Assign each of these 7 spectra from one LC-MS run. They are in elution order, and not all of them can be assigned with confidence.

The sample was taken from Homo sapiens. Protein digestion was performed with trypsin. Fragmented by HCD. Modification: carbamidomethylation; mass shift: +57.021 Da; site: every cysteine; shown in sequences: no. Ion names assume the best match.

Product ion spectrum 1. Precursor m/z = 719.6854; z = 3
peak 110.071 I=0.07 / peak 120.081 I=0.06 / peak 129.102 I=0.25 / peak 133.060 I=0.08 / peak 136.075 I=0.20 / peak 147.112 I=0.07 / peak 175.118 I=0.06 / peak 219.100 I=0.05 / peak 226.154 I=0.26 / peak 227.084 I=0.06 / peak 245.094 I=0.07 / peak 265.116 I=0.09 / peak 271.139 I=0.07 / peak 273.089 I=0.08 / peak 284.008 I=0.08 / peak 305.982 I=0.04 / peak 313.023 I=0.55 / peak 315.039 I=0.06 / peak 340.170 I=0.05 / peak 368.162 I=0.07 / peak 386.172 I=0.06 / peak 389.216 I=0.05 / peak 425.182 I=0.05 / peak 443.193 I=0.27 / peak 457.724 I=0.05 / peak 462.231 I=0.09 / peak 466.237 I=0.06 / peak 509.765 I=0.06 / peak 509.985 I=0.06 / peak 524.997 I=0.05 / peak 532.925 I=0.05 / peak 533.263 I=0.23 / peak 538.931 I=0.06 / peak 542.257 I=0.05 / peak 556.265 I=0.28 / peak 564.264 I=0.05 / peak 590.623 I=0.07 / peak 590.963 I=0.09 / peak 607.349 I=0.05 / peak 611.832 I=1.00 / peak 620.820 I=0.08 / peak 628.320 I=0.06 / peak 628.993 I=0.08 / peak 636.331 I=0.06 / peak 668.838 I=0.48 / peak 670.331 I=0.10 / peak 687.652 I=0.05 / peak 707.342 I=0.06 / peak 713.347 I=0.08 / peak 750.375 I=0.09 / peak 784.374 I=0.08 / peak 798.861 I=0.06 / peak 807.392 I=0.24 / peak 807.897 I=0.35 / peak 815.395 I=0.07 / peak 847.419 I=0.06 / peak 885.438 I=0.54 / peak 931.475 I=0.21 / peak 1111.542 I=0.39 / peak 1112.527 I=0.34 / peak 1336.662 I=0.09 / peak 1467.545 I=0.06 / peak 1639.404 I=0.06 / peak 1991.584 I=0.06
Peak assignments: y1 at 175.118, y4 at 462.231, y5 at 533.263, y6 at 670.331, y7 at 784.374, y10 at 1111.542, y10++ at 556.265, y12 at 1336.662, y12++ at 668.838, y13++ at 750.375, y14++ at 807.392, y16++ at 885.438, b11-H2O++ at 628.320, parent-H2O+++ at 713.347, GVN internal at 271.139, YPK internal at 389.216, imm(H) at 110.071, imm(Y) at 136.075, y14++ isotope at 807.897
Likeliest peptide: CLIGVNYPKPMVNHAEASR as its M+1 isotope, medium; alternatively CLIGVN[+0.9840]YPKPMVNHAEASR, very low
A deamidated peptide is hard to tell from a heavier isotope of the unmodified one.

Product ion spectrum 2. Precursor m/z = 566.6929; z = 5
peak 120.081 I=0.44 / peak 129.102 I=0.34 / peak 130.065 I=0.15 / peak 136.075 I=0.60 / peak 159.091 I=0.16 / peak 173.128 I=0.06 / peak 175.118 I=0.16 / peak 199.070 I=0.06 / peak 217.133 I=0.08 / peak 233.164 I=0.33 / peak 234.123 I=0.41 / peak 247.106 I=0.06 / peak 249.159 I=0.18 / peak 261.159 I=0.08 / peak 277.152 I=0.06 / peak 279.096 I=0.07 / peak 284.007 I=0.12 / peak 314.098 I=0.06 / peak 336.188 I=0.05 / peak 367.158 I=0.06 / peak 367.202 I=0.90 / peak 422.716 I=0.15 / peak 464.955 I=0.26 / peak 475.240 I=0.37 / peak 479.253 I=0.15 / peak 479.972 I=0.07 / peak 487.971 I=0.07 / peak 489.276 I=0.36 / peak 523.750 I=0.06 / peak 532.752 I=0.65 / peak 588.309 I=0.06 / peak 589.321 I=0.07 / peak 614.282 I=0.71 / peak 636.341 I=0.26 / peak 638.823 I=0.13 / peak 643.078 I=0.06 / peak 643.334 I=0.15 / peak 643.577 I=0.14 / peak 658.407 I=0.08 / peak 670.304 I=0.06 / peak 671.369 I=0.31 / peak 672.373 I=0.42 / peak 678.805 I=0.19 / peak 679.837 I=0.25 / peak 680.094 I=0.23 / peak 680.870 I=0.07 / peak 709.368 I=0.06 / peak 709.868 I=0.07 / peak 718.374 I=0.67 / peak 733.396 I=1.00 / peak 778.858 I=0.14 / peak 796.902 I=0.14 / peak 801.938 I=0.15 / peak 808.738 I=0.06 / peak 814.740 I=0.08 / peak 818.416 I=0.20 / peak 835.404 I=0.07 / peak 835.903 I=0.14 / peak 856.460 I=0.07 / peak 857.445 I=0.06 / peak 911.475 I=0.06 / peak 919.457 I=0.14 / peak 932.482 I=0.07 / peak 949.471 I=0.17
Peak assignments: y1 at 175.118, y4 at 489.276, y5 at 636.341, y6 at 733.396, y6++ at 367.202, y8 at 949.471, y8++ at 475.240, y9++ at 532.752, y10++ at 614.282, y11++ at 678.805, y13++ at 778.858, y14++ at 835.404, y18+++ at 709.368, b2 at 261.159, b6 at 818.416, b13++ at 801.938, b14+++ at 589.321, y7-H2O++ at 422.716, y9-H2O++ at 523.750, b11-NH3++ at 672.373, b15-NH3++ at 932.482, a2 at 233.164, YD internal at 279.096, imm(F) at 120.081, imm(Y) at 136.075, imm(W) at 159.091
Likeliest peptide: LFKEWNITKLSIEYDSEPFGKER, high

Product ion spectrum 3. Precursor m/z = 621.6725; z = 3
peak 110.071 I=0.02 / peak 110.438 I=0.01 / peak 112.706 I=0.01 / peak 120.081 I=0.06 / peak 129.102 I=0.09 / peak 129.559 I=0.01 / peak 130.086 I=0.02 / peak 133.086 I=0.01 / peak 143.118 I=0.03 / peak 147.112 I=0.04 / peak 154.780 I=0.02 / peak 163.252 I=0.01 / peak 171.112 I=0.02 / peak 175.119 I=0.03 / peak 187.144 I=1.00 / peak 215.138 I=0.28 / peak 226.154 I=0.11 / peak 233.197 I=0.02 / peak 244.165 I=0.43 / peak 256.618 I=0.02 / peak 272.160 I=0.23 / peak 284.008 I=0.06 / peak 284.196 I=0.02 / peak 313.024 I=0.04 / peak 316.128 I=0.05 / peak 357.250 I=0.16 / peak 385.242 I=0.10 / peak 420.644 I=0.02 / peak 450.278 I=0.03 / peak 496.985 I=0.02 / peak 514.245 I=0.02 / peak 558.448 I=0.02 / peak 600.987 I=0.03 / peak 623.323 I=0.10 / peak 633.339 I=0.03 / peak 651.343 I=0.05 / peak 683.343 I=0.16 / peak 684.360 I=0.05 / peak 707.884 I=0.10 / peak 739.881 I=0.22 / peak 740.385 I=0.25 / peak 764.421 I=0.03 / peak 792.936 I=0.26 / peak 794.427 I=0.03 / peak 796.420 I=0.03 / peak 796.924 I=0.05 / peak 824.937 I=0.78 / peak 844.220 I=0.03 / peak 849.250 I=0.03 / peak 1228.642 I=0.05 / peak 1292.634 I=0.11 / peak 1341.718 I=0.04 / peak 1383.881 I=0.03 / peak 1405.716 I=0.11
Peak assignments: y1 at 147.112, y2 at 244.165, y3 at 357.250, y12++ at 683.343, y13++ at 739.881, y14++ at 796.420, y15++ at 824.937, b2 at 215.138, b3 at 272.160, b4 at 385.242, y1-H2O at 129.102, y1-NH3 at 130.086, y2-H2O at 226.154, y12-CH4SO++ at 651.343, y13-CH4SO++ at 707.884, y15-CH4SO++ at 792.936, a2 at 187.144, LG-CO internal at 143.118, LG internal at 171.112, LGL internal at 284.196, imm(F) at 120.081, y13++ isotope at 740.385, y14++ isotope at 796.924
Likeliest peptide: TLGLISTARPSFM[+15.9949]DLPK, fairly high

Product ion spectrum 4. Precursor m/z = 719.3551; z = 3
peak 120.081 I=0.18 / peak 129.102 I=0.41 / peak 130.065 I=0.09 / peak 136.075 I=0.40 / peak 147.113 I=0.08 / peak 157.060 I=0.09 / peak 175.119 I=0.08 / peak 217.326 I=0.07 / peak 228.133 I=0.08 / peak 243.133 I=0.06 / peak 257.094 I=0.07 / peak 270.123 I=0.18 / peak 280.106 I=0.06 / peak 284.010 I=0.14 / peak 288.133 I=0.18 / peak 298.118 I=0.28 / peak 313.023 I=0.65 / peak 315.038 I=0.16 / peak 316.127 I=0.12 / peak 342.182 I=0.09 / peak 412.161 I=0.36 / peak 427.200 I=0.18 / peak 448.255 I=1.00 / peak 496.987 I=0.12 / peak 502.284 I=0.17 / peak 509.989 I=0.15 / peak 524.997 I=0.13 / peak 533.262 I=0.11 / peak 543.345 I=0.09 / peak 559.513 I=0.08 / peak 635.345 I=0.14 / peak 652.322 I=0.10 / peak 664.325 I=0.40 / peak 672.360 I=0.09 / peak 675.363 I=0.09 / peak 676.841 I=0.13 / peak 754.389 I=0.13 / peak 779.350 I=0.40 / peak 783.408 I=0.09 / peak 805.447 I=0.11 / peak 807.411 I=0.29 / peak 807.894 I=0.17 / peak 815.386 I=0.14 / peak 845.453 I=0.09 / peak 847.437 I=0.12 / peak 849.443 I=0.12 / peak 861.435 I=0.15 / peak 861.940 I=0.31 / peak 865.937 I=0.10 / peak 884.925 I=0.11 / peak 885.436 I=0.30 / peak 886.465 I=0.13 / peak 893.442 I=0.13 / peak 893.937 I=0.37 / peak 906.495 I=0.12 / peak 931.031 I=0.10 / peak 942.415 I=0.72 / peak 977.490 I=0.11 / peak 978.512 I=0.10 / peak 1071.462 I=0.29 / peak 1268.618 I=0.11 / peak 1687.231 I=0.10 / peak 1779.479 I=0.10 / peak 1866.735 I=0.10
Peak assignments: y1 at 147.113, y4 at 448.255, y6 at 664.325, y7 at 779.350, y8 at 942.415, y9 at 1071.462, y14++ at 807.411, b2 at 316.127, y1-H2O at 129.102, b2-H2O at 298.118, b3-H2O at 412.161, b6-H2O at 754.389, a2 at 288.133, NI internal at 228.133, IE internal at 243.133, imm(F) at 120.081, imm(Y) at 136.075
Likeliest peptide: EWNITKLSIEYDSEPFGK, fairly high

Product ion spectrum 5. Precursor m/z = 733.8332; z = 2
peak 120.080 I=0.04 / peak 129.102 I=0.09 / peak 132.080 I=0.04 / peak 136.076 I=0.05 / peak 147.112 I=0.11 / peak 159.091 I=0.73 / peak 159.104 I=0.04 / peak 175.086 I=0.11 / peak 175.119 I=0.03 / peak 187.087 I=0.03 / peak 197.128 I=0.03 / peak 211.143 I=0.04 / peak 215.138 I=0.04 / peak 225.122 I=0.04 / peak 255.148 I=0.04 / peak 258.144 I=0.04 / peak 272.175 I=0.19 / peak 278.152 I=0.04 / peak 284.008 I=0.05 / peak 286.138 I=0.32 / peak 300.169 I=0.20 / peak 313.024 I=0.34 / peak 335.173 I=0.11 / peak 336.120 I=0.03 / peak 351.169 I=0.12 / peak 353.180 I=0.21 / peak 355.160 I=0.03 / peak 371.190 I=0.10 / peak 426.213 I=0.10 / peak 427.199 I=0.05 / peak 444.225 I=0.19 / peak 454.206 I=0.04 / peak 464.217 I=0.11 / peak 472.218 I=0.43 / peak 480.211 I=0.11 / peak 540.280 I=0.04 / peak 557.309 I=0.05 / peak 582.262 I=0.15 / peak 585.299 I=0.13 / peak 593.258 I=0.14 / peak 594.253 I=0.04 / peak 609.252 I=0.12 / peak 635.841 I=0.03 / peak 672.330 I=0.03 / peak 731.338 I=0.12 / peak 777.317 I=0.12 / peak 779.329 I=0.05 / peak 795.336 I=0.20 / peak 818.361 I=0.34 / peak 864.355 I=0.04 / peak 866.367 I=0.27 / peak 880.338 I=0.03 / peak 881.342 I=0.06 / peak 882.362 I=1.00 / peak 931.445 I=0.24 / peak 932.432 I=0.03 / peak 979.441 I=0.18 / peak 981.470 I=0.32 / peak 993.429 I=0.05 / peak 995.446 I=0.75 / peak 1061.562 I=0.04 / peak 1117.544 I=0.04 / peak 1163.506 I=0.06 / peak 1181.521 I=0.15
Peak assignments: y1 at 147.112, y3 at 351.169, y4 at 480.211, y5 at 609.252, y6 at 795.336, y7 at 882.362, y8 at 995.446, y9 at 1181.521, b3 at 286.138, b4 at 472.218, b5 at 585.299, b6 at 672.330, y1-H2O at 129.102, y6-CH4SO at 731.338, y6-H2O at 777.317, y7-CH4SO at 818.361, y7-H2O at 864.355, y8-CH4SO at 931.445, y9-H2O at 1163.506, y9-H2O++ at 582.262, b4-H2O at 454.206, a3 at 258.144, a4 at 444.225, a5 at 557.309, LW-CO internal at 272.175, LW internal at 300.169, imm(W) at 159.091
Likeliest peptide: GDLWISWEEGM[+15.9949]K, high

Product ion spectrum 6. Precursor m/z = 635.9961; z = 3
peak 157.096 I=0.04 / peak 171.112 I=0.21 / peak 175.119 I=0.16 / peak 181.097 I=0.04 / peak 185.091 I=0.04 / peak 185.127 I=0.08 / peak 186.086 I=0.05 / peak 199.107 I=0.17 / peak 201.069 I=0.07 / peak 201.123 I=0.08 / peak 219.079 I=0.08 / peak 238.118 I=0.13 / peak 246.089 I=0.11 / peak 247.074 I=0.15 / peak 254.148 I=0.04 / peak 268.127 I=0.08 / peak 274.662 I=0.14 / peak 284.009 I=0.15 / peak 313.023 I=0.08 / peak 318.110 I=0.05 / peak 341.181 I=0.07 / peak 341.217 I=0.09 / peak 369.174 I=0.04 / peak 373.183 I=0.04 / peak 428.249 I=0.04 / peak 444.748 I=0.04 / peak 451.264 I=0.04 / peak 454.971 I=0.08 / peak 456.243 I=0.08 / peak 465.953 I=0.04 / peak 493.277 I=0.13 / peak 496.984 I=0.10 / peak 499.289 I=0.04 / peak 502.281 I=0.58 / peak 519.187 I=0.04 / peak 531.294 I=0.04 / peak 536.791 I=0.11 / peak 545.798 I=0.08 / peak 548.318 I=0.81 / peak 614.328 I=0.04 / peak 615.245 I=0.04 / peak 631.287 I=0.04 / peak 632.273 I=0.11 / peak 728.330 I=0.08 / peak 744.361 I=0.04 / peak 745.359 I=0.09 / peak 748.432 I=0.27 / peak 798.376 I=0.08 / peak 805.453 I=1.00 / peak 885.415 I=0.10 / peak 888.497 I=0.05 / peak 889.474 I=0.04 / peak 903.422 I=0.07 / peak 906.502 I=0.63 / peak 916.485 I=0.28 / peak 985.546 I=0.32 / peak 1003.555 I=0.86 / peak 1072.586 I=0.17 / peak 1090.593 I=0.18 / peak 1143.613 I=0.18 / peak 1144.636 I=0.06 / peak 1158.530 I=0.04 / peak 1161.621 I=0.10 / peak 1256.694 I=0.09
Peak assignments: y1 at 175.119, y3 at 451.264, y4 at 548.318, y4++ at 274.662, y6 at 748.432, y7 at 805.453, y8 at 906.502, y9 at 1003.555, y9++ at 502.281, y10 at 1090.593, y10++ at 545.798, y11 at 1161.621, b2 at 247.074, b3 at 318.110, b5 at 519.187, b6 at 632.273, b7 at 745.359, b9 at 903.422, b12 at 1158.530, y4-NH3 at 531.294, y8-H2O at 888.497, y8-NH3 at 889.474, y8-H2O++ at 444.748, y9-H2O at 985.546, y9-H2O++ at 493.277, y10-H2O at 1072.586, y10-H2O++ at 536.791, y11-H2O at 1143.613, y12-H2O at 1256.694, b6-NH3 at 615.245, b7-NH3 at 728.330, b8-H2O at 798.376, b9-H2O at 885.415, a2 at 219.079, SP-CO internal at 157.096, GL internal at 171.112, PT-H2O internal at 181.097, SP internal at 185.091, LA internal at 185.127, AN internal at 186.086, PT internal at 199.107, SL internal at 201.123, NSLL internal at 428.249, PTGLS internal at 456.243
Likeliest peptide: MN[+0.9840]ANSLLASPTGLSPYLR, fairly high

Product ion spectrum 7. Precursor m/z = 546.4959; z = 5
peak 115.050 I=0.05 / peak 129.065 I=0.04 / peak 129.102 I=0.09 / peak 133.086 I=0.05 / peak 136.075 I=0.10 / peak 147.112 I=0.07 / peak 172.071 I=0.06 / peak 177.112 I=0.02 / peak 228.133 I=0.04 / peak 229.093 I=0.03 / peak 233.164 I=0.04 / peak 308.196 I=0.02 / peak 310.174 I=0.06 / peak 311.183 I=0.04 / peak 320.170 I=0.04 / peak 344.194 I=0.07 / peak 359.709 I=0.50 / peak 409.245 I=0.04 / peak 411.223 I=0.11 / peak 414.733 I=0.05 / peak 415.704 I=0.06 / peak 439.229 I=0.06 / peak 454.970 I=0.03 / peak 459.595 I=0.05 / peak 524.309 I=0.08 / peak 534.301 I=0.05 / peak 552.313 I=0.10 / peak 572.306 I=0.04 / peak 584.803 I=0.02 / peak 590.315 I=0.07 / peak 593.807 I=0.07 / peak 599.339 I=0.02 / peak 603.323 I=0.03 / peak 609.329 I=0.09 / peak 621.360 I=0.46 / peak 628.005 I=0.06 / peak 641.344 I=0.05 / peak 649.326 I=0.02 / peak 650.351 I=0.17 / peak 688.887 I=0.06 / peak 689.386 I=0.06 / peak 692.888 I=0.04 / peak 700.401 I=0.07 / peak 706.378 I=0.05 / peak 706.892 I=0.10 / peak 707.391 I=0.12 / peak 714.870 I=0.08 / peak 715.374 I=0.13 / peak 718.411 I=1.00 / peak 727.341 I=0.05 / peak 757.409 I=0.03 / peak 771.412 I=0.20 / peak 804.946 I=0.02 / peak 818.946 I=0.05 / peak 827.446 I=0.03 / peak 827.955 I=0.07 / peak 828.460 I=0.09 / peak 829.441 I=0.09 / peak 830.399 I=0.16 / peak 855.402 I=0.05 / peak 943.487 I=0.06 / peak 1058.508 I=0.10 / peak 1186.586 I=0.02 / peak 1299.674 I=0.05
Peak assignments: y1 at 147.112, y2 at 310.174, y3 at 411.223, y4 at 524.309, y5 at 621.360, y5++ at 311.183, y6 at 718.411, y6++ at 359.709, b4 at 439.229, b5 at 552.313, b6 at 715.374, b7 at 830.399, b7++ at 415.704, b8 at 943.487, b9 at 1058.508, b10++ at 593.807, b11++ at 650.351, b12++ at 706.892, b13++ at 771.412, b14++ at 827.955, b15+++ at 590.315, b16+++ at 609.329, y1-H2O at 129.102, y6-H2O at 700.401, y7-H2O at 828.460, y7-NH3 at 829.441, y7-H2O++ at 414.733, y13-H2O++ at 706.378, b3-H2O at 320.170, b5-H2O at 534.301, b10-H2O++ at 584.803, b11-H2O++ at 641.344, b14-H2O++ at 818.946, GG internal at 115.050, NG internal at 172.071, LN internal at 228.133, NGG internal at 229.093, PPL internal at 308.196, PPLT internal at 409.245, PPLTY internal at 572.306, imm(Y) at 136.075, b12++ isotope at 707.391
Likeliest peptide: ISHTLYDLDKIIELNGGQPPLTYK, high